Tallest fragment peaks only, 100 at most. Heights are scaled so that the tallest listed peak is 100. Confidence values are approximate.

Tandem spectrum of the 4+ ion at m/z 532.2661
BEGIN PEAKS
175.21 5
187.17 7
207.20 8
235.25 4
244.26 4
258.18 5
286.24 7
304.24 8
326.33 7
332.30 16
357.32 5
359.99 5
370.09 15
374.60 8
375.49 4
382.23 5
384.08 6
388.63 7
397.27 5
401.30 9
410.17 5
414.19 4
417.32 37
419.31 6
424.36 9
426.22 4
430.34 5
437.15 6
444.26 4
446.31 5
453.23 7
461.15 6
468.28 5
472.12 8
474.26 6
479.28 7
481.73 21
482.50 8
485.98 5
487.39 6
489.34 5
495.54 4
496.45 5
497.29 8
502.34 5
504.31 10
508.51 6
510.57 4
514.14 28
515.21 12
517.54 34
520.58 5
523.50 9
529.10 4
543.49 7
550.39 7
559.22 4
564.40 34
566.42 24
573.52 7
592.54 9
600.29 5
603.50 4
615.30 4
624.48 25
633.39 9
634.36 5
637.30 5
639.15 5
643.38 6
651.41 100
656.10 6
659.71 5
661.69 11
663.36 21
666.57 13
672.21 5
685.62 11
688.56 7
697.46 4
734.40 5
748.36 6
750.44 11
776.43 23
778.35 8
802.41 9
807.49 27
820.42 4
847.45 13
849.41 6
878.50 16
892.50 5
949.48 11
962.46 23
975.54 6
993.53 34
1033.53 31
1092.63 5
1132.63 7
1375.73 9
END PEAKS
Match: LAHDEPLADAVDAGVSFIER selected as M+1, probability 90%
Mods: none; Calculated monoisotopic mass: 2124.0487 Da; Bonds covered: 15 of 19; Order not shown by the fragments: L1-E5
Peak assignments: y1 (175.21); y2-H2O (286.24); y2 (304.24); b6++ (332.30); y3 (417.32); b4-H2O (419.31); b8++ (424.36); b9++ (481.73); y9++ (497.29); b10++ (517.54); y4 (564.40); b5 (566.42); b12++ (624.48); y5-H2O (633.39); y5 (651.41); b6 (663.36); y13-H2O++ (666.57); b14++ (688.56); y6 (750.44); b7 (776.43); y7 (807.49); b8 (847.45); y8 (878.50); b9 (962.46); y9-H2O (975.54); y9 (993.53); b10 (1033.53); y10 (1092.63); b11 (1132.63); b14 (1375.73)

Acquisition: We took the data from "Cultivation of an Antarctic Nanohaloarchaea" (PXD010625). Recorded for this sample: run type: fraction series; organism: Candidatus Nanohaloarchaeum antarcticus with Halorubrum lacusprofundi (enrichment co-culture); material: cells (whole cell protein extract); extract: SDS-PAGE gel slice, in-gel trypsin digest; fraction: gel slice 52-95 kDa. Peptides were produced with trypsin as the protease. Instrument of acquisition: Orbitrap Fusion Lumos. MS2 resolution: low (0.5 m/z tolerance).